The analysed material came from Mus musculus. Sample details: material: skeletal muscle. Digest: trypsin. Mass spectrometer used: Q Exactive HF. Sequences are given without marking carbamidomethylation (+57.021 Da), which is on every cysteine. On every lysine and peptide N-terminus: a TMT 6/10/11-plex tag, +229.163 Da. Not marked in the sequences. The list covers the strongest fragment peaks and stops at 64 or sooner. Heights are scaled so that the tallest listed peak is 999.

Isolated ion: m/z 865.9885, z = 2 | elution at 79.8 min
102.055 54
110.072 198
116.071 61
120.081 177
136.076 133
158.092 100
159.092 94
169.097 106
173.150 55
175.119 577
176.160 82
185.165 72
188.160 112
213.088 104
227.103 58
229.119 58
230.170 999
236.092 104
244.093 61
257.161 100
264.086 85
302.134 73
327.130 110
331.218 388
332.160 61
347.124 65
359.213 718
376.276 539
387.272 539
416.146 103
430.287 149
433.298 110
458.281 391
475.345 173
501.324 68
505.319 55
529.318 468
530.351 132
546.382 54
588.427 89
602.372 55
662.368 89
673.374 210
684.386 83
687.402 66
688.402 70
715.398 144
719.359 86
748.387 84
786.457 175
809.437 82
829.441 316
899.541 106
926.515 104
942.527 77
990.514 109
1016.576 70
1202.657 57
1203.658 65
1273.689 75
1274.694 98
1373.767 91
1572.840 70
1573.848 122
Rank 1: EVAWNLTSVDLVR (prob. 99%)
Mods: only the fixed ones | Theoretical neutral mass: 1729.9566 Da | Intensity explained: 57% | Neutral mass: 1729.962 Da | Order not shown by the fragments: S8-D10, L11-V12
What each peak is:
mz,ion
102.06,imm E
158.09,y1-NH3
159.09,imm W
175.12,y1
229.12,int DL
230.17,tag ion
257.16,y2-NH3
302.13,int SVD
331.22,a1
359.21,b1
387.27,y3
430.29,a2
458.28,b2
501.32,a3
529.32,b3
687.40,a4
688.40,y6
715.40,b4
829.44,b5
942.53,b6
1016.58,y9
1202.66,y10
1203.66,y10 isotope
1273.69,y11
1274.69,y11 isotope